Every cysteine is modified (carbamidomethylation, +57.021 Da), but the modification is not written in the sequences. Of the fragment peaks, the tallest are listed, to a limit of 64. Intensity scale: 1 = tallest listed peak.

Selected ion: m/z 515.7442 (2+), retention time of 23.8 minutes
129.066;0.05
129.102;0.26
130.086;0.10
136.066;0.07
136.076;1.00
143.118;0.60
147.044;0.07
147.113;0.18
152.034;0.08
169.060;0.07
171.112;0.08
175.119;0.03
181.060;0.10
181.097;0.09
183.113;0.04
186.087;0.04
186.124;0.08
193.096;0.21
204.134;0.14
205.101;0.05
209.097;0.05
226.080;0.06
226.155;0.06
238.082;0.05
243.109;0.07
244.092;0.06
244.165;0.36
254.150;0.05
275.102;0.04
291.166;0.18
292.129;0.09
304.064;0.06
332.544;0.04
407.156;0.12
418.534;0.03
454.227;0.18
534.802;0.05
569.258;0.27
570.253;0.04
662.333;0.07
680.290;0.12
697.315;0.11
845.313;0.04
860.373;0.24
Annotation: 147.113 y1; 204.134 y2; 291.166 y3; 454.227 y4; 569.258 y5; 697.315 y6; 860.373 y7; 171.112 b2; 129.102 y1-H2O; 130.086 y1-NH3; 186.124 y2-H2O; 680.290 y6-NH3; 143.118 a2; 244.092 internal QD; 292.129 internal YQ; 407.156 internal YQD; 136.076 Imm-Y
Peptide call: AVYQDYSGK
Confidence: 99%
Alternative assignments: none
Molecular formula: C46H67N11O16 | Explained intensity: 66% | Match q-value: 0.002 | Measured neutral mass: 1029.474 Da

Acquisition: Sample details: organism: Clostridium kluyveri-dominated enrichment culture; material: cell pellet; medium: mineral medium. For digestion, trypsin was used. Which instrument and fragmentation? Q Exactive and HCD.